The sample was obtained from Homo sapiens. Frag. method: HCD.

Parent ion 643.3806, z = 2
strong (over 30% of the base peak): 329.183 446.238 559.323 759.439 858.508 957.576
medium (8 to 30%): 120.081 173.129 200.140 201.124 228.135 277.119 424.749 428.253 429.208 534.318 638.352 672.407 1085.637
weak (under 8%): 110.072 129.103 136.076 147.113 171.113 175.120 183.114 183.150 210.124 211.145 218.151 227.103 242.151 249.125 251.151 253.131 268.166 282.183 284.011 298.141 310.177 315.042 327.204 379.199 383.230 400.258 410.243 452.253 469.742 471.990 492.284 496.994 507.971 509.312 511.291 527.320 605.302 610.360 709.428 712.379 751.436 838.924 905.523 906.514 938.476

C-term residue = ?
Arginine [R].

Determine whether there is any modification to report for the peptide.
The answer is no.

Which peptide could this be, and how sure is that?
SLQVVSLLPSSR (99%)

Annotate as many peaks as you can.
y7	759.439
y8	858.508
y4	446.238
b3	329.183
y9	957.576
y5	559.323
a2	173.129
b4	428.253
y6	672.407
b2	201.124
y10-H2O(2+)	534.318
y10	1085.637
int QV	228.135
int QV-CO	200.140
y4-NH3	429.208
y1	175.120
b5	527.320
int LP-CO	183.150
int QVV	327.204
a4	400.258
b4-H2O	410.243
b2-H2O	183.114
int LQ	242.151
int LP	211.145
b7-H2O	709.428
b5-H2O	509.312

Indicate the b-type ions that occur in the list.
b2, b3, b4 and b5.

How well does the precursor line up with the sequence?
That is an error of +5.0 ppm, since the calculated m/z is 643.3774.

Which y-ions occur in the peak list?
y1, y4, y5, y6, y7, y8, y9 and y10.

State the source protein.
Rhophilin-1 (RHPN1, Q8TCX5), residues 584 to 595.